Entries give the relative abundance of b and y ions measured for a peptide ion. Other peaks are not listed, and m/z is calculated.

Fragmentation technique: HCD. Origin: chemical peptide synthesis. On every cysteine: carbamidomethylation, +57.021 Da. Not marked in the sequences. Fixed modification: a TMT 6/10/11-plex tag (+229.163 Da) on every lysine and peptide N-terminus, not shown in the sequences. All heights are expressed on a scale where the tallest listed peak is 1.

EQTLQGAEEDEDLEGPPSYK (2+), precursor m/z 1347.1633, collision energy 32
[877.498, 1.00] (y6)
[820.477, 0.75] (y5)
[829.462, 0.50] (b5)
[376.276, 0.47] (y1)
[701.403, 0.35] (b4)
[1119.625, 0.35] (y8)
[588.319, 0.29] (b3)
[487.271, 0.22] (b2)
[359.213, 0.21] (b1)
[957.520, 0.21] (b7)
[1330.632, 0.20] (b10)
[723.424, 0.19] (y4)
[1006.541, 0.19] (y7)
[539.339, 0.18] (y2)
[1086.563, 0.16] (b8)
[886.483, 0.15] (b6)
[1363.694, 0.12] (y10)
[1215.605, 0.10] (b9)
[1574.702, 0.09] (b12)
[1234.652, 0.06] (y9)
[1478.721, 0.06] (y11)
[1816.829, 0.06] (b14)
[626.371, 0.05] (y3)
[1459.675, 0.04] (b11)
[1687.786, 0.04] (b13)
[1607.764, 0.03] (y12)
[1873.850, 0.03] (b15)
[1736.806, 0.02] (y13)
[1864.865, 0.01] (y15)

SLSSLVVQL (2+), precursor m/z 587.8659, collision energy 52
[604.350, 1.00] (b4)
[517.318, 0.53] (b3)
[317.202, 0.30] (b1)
[430.286, 0.26] (b2)
[717.434, 0.24] (b5)
[132.102, 0.13] (y1)
[816.503, 0.03] (b6)
[260.160, 0.01] (y2)

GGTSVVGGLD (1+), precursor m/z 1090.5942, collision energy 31
[631.361, 1.00] (b5)
[532.293, 0.63] (b4)
[730.430, 0.56] (b6)
[445.261, 0.26] (b3)
[844.473, 0.20] (b8)
[787.451, 0.17] (b7)
[287.192, 0.14] (b1)
[344.213, 0.10] (b2)
[957.557, 0.05] (b9)
[460.240, 0.03] (y5)
[361.172, 0.01] (y4)

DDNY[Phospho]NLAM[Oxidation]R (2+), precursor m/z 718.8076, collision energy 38
[175.119, 1.00] (y1)
[460.224, 0.95] (b2)
[345.197, 0.66] (b1)
[931.340, 0.54] (b5)
[1044.424, 0.29] (b6)
[1115.461, 0.29] (b7)
[574.267, 0.28] (b3)
[817.297, 0.17] (b4)
[322.154, 0.08] (y2)
[393.191, 0.07] (y3)
[977.391, 0.04] (y7)
[506.276, 0.03] (y4)
[620.318, 0.02] (y5)
[1092.418, 0.02] (y8)
[1262.496, 0.02] (b8)

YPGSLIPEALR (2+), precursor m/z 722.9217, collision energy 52
[175.119, 1.00] (y1)
[393.234, 0.74] (b1)
[634.340, 0.37] (b4)
[359.240, 0.34] (y3)
[585.336, 0.21] (y5)
[747.424, 0.13] (b5)
[547.308, 0.12] (b3)
[288.203, 0.09] (y2)
[698.420, 0.05] (y6)
[1052.610, 0.04] (y10)
[488.283, 0.02] (y4)
[860.508, 0.02] (b6)
[955.557, 0.02] (y9)

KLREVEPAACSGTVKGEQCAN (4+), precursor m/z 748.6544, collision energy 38
[726.951, 1.00] (b9^2)
[691.432, 0.71] (b8^2)
[772.122, 0.66] (b15^3)
[607.387, 0.54] (b6^2)
[133.061, 0.34] (y1)
[484.969, 0.33] (b9^3)
[834.144, 0.33] (b17^3)
[461.290, 0.25] (b8^3)
[806.966, 0.23] (b10^2)
[437.611, 0.20] (b7^3)
[929.516, 0.20] (b13^2)
[655.913, 0.18] (b7^2)
[538.313, 0.16] (b10^3)
[850.482, 0.16] (b11^2)
[878.993, 0.16] (b12^2)
[364.129, 0.15] (y3)
[876.830, 0.15] (b18^3)
[204.098, 0.13] (y2)
[1035.509, 0.13] (y7)
[979.051, 0.10] (b14^2)
[587.428, 0.08] (b1)
[791.129, 0.07] (b16^3)
[1213.767, 0.07] (b6)
[405.260, 0.05] (b6^3)
[428.810, 0.05] (b3^2)
[493.332, 0.05] (b4^2)
[542.866, 0.05] (b5^2)
[294.218, 0.03] (b1^2)
[492.187, 0.03] (y4)
[567.324, 0.03] (b11^3)

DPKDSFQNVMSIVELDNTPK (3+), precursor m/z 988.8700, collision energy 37
[473.328, 1.00] (y2)
[695.872, 0.90] (b8^2)
[745.406, 0.50] (b9^2)
[345.197, 0.40] (b1)
[457.771, 0.38] (b4^2)
[854.442, 0.38] (b11^2)
[810.926, 0.32] (b10^2)
[688.419, 0.25] (y4)
[638.851, 0.19] (b7^2)
[803.446, 0.18] (y5)
[376.276, 0.17] (y1)
[916.530, 0.13] (y6)
[1045.573, 0.12] (y7)
[574.376, 0.11] (y3)
[1144.641, 0.10] (y8)
[574.821, 0.07] (b6^2)
[914.535, 0.07] (b4)
[960.519, 0.07] (b13^2)
[501.287, 0.05] (b5^2)
[910.984, 0.05] (b12^2)
[1025.040, 0.04] (b14^2)
[1344.757, 0.04] (y10)
[458.769, 0.02] (y6^2)
[844.958, 0.02] (y13^2)
[1001.567, 0.02] (b5)
[1026.038, 0.02] (y16^2)
[1148.635, 0.02] (b6)
[1257.725, 0.02] (y9)
[1276.694, 0.02] (b7)
[1390.737, 0.02] (b8)
[1475.798, 0.02] (y11)
[400.258, 0.01] (b3^2)
[799.508, 0.01] (b3)

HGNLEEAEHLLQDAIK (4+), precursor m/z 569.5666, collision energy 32
[376.276, 1.00] (y1)
[489.360, 0.58] (y2)
[858.431, 0.47] (b13^2)
[623.804, 0.30] (b9^2)
[269.650, 0.29] (b3^2)
[680.346, 0.28] (b10^2)
[736.888, 0.24] (b11^2)
[538.294, 0.23] (b3)
[390.714, 0.21] (b5^2)
[675.424, 0.20] (y4)
[326.192, 0.18] (b4^2)
[893.950, 0.18] (b14^2)
[560.397, 0.17] (y3)
[572.623, 0.11] (b13^3)
[416.205, 0.10] (b9^3)
[455.235, 0.10] (b6^2)
[748.420, 0.10] (y11^2)
[803.482, 0.09] (y5)
[651.378, 0.08] (b4)
[800.918, 0.08] (b12^2)
[453.900, 0.07] (b10^3)
[812.941, 0.07] (y12^2)
[245.184, 0.06] (y2^2)
[916.567, 0.06] (y6)
[1109.542, 0.06] (b8)
[555.275, 0.05] (b8^2)
[490.754, 0.04] (b7^2)
[683.898, 0.04] (y10^2)
[780.420, 0.04] (b5)
[367.229, 0.03] (b1)
[424.251, 0.03] (b2)
[534.281, 0.03] (b12^3)
[583.858, 0.03] (y8^2)
[491.595, 0.02] (b11^3)
[1029.651, 0.02] (y7)
[184.118, 0.01] (b1^2)
[648.380, 0.01] (y9^2)
[869.483, 0.01] (y13^2)
[909.463, 0.01] (b6)
[980.500, 0.01] (b7)

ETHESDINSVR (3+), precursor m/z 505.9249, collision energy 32
[790.405, 1.00] (y7)
[464.714, 0.55] (b6^2)
[299.163, 0.53] (b3^2)
[919.448, 0.50] (y8)
[460.260, 0.44] (b2)
[363.685, 0.43] (b4^2)
[597.319, 0.43] (b3)
[475.262, 0.42] (y4)
[588.346, 0.41] (y5)
[703.373, 0.38] (y6)
[175.119, 0.20] (y1)
[359.213, 0.15] (b1)
[407.201, 0.15] (b5^2)
[361.219, 0.09] (y3)
[578.278, 0.07] (b8^2)
[521.256, 0.06] (b7^2)
[621.794, 0.06] (b9^2)
[928.421, 0.06] (b6)
[528.757, 0.05] (y9^2)
[726.362, 0.04] (b4)
[274.187, 0.02] (y2)

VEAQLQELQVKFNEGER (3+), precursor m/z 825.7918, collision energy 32
[657.377, 1.00] (b4)
[175.119, 0.59] (y1)
[458.281, 0.59] (b2)
[770.461, 0.50] (b5)
[361.183, 0.45] (y3)
[1027.562, 0.45] (b7)
[329.239, 0.41] (b1)
[529.318, 0.36] (b3)
[1151.128, 0.32] (b16^2)
[724.907, 0.27] (y10^2)
[751.337, 0.27] (y6)
[898.520, 0.27] (b6)
[1074.068, 0.27] (y16^2)
[1108.595, 0.27] (y7)
[1009.547, 0.18] (y15^2)
[1207.663, 0.18] (y8)
[1335.722, 0.18] (y9)
[853.457, 0.14] (y12^2)
[863.019, 0.14] (b11^2)
[1058.096, 0.14] (b14^2)
[1140.646, 0.14] (b8)
[1448.806, 0.14] (y10)
[490.226, 0.09] (y4)
[554.801, 0.09] (y7^2)
[604.269, 0.09] (y5)
[668.365, 0.09] (y9^2)
[909.999, 0.09] (y13^2)
[974.029, 0.09] (y14^2)
[993.575, 0.09] (b13^2)
[1268.705, 0.09] (b9)
[1577.849, 0.09] (y11)
[1705.907, 0.09] (y12)
[789.428, 0.05] (y11^2)
[936.553, 0.05] (b12^2)
[1367.773, 0.05] (b10)